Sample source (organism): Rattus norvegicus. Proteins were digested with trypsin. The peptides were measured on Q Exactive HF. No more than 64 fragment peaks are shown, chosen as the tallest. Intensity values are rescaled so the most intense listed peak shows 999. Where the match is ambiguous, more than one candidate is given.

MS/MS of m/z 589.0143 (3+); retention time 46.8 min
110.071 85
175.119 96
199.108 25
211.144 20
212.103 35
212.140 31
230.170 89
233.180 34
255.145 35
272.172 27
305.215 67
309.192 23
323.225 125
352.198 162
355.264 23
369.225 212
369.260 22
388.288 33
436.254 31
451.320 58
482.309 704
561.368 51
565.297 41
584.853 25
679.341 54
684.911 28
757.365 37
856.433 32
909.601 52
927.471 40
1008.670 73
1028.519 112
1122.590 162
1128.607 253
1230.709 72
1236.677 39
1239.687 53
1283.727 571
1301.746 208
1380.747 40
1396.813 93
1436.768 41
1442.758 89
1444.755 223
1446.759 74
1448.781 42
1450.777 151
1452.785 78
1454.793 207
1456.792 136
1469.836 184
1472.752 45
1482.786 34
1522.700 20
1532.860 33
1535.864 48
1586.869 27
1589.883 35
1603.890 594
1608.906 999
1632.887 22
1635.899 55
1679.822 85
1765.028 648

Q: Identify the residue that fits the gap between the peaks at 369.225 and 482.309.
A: A residue mass of 113.084, that of leucine or isoleucine (L/I), matches the observed gap of 113.084.

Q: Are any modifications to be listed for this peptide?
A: Yes. To report: a TMTpro tag on the N-terminus, a TMTpro tag on K1 and carbamidomethylation on C5.

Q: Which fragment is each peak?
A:
| m/z | ion |
|---|---|
| 175.119 | y(1) +R |
| 272.172 | y(2) +P |
| 369.225 | y(3) +P |
| 482.309 | y(4) +I |
| 757.365 | y(6) +C[Carbamidomethyl]D |
| 856.433 | y(7) +V |
| 927.471 | y(8) +A |
| 1028.519 | y(9) +T |
| 369.260 | b(1)²⁺ +[TMTpro]-K[TMTpro] |
| 909.601 | b(3) +TA |
| 1008.670 | b(4) +V |
| 584.853 | b(5)²⁺ +C[Carbamidomethyl] |
| 1283.727 | b(6) +D |
| 1396.813 | b(7) +I |
| 255.145 | y(2)-NH3 |
| 352.198 | y(3)-NH3 |
| 1765.028 | parent |
| 305.215 | intact tag |

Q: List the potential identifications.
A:
  [TMTpro]-K[TMTpro]TAVC[Carbamidomethyl]DIPPR, very high, 99%

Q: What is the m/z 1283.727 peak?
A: m/z 1283.727 is b(6): the first 6 residues (KTAVCD), charge 1+.

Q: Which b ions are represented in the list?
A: b1, b3, b4, b5, b6 and b7.

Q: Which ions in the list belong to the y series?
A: y1, y2, y3, y4, y6, y7, y8 and y9.